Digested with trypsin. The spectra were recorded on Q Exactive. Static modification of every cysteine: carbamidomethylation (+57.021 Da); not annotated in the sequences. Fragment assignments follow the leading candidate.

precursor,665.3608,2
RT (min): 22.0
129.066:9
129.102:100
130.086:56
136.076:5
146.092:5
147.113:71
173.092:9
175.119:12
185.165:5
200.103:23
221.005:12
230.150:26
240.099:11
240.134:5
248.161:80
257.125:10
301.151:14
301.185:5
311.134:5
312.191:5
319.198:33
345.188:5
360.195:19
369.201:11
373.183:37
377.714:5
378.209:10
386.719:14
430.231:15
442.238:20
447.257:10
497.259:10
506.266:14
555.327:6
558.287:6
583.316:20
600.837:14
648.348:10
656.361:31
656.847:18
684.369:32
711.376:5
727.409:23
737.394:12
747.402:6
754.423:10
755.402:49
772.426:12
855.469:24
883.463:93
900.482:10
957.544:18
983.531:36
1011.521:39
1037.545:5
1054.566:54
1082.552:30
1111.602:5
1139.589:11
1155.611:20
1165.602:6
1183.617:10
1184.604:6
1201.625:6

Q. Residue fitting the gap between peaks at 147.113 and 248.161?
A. The interval measures 101.048 and matches threonine (T), residue mass 101.048.

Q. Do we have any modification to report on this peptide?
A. No, none to report.

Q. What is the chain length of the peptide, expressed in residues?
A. It has 12 residues.

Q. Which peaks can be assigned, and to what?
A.
147.11 y(1) +K
248.16 y(2) +T
319.20 y(3) +A
447.26 y(4) +Q
747.40 y(7) +TAQ
957.54 y(9) +PL
600.84 y(11)^2 +SR
373.18 b(3) +ESR
583.32 b(5) +PL
684.37 b(6) +T
755.40 b(7) +A
378.21 b(7)^2
883.46 b(8) +Q
442.24 b(8)^2
1011.52 b(9) +Q
506.27 b(9)^2
1082.55 b(10) +A
1183.62 b(11) +T
129.10 y(1)-H2O
130.09 y(1)-NH3
230.15 y(2)-H2O
301.19 y(3)-H2O
430.23 y(4)-NH3
558.29 y(5)-NH3
737.39 b(7)-H2O
369.20 b(7)-H2O^2
497.26 b(9)-H2O^2
1165.60 b(11)-H2O
345.19 a(3)
555.33 a(5)
727.41 a(7)
855.47 a(8)
983.53 a(9)
1054.57 a(10)
1155.61 a(11)
656.36 precursor-H2O^2
656.85 precursor-NH3^2
173.09 int. TA
200.10 int. AQ
257.13 int. QQ
301.15 int. TAQ
312.19 int. PLT

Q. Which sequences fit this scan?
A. ESRPLTAQQATK
Assignment confidence: near certain, 99%

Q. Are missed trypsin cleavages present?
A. Count: 0.

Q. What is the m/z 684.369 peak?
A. The peak at m/z 684.369 is the ion b(6), which here means the first 6 residues (ESRPLT), charge 1+.